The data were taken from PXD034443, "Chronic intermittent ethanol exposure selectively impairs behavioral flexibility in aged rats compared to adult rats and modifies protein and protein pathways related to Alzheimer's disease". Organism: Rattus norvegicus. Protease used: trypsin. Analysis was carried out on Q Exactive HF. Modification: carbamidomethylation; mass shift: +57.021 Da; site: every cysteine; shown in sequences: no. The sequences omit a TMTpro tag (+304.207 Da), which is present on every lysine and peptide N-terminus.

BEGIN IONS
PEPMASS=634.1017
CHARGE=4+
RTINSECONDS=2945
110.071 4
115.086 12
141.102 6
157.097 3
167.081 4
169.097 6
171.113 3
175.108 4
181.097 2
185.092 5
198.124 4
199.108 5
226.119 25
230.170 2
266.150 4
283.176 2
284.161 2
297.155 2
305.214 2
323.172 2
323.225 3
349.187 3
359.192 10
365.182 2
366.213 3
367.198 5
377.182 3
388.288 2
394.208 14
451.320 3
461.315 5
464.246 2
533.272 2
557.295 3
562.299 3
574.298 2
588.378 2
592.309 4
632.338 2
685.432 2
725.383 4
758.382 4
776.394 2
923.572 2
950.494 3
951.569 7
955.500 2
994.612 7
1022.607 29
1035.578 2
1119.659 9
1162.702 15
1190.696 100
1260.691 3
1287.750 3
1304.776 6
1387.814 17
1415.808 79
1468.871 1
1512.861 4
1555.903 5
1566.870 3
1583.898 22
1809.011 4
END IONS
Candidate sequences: {"RPPPAQAPAPQPAPQPAPTPSVG": "secure, 99%"}
PTMs: only the fixed ones
Calculated monoisotopic mass: 2532.3773 Da
Bond coverage: 13 of 22
Protein match: Synapsin-2 (Syn2, Q63537)
Species: Rattus norvegicus
Specificity: one end was not made by the enzyme
Order taken from the database: P2-Q6, P14-Q15, P16-A17, P18-T19, P20-S21, V22-G23
Annotation: 141.102 -> PA-CO internal, 157.097 -> y2-H2O, 167.081 -> PS-H2O internal, 169.097 -> PA internal, 171.113 -> PT-CO internal, 175.108 -> y2, 181.097 -> PT-H2O internal, 185.092 -> PS internal, 198.124 -> PQ-CO internal, 199.108 -> PT internal, 226.119 -> PQ internal, 266.150 -> PPA internal, 284.161 -> PSV internal, 297.155 -> PAQ internal, 305.214 -> whole tag, 323.172 -> PQP internal, 359.192 -> y4, 367.198 -> PAPT internal, 394.208 -> PPAQ internal, 461.315 -> b1, 557.295 -> y6, 562.299 -> PPPAQA internal, 592.309 -> PQPAPT internal, 725.383 -> y8, 923.572 -> a6, 950.494 -> y10, 951.569 -> b6, 994.612 -> a7, 1022.607 -> b7, 1119.659 -> b8, 1162.702 -> a9, 1190.696 -> b9, 1287.750 -> b10, 1387.814 -> a11, 1415.808 -> b11, 1512.861 -> b12, 1555.903 -> a13, 1566.870 -> b13-NH3, 1583.898 -> b13, 1809.011 -> b15